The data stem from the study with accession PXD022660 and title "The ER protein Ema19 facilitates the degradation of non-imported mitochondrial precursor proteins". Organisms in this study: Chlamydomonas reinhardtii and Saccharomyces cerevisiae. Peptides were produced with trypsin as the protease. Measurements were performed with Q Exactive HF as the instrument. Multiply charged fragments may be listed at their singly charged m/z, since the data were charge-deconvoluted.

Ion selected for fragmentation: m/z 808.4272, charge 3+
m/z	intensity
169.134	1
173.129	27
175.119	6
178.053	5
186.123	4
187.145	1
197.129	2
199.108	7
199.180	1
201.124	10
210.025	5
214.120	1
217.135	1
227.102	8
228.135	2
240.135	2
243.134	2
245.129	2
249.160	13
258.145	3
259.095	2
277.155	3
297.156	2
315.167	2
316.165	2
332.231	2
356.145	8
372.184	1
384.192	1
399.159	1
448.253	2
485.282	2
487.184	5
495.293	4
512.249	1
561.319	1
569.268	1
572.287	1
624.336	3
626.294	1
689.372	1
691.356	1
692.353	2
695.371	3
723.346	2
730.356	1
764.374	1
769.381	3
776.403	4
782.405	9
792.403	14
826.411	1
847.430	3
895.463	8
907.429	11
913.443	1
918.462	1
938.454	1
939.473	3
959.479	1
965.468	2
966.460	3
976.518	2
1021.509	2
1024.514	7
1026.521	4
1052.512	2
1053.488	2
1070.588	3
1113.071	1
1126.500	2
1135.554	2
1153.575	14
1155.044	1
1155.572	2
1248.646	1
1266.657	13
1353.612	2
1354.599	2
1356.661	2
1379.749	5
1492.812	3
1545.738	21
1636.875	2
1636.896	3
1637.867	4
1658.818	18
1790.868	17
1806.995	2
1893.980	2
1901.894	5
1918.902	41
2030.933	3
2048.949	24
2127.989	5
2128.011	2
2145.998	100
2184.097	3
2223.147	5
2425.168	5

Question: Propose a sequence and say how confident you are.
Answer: SLGGGTGSGLGSLLLEELSAEYGKK
Estimated probability: 99%

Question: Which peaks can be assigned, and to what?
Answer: 173.13 (a2), 201.12 (b2), 228.14 (int LGG), 240.14 (b3-H2O), 258.15 (b3), 297.16 (b4-H2O), 315.17 (b4), 332.23 (y3), 372.18 (b5), 448.25 (y8^2), 495.29 (y4), 512.25 (b7-H2O), 624.34 (y5), 695.37 (y6), 769.38 (b10-H2O), 782.41 (y7), 826.41 (b11-H2O), 913.44 (b12-H2O), 1024.51 (y9), 1026.52 (b13-H2O), 1135.55 (y10-H2O), 1153.58 (y10), 1248.65 (y11-H2O), 1266.66 (y11), 1379.75 (y12), 1492.81 (y13), 1636.88 (y15), 1807.00 (y17), 2223.15 (y23)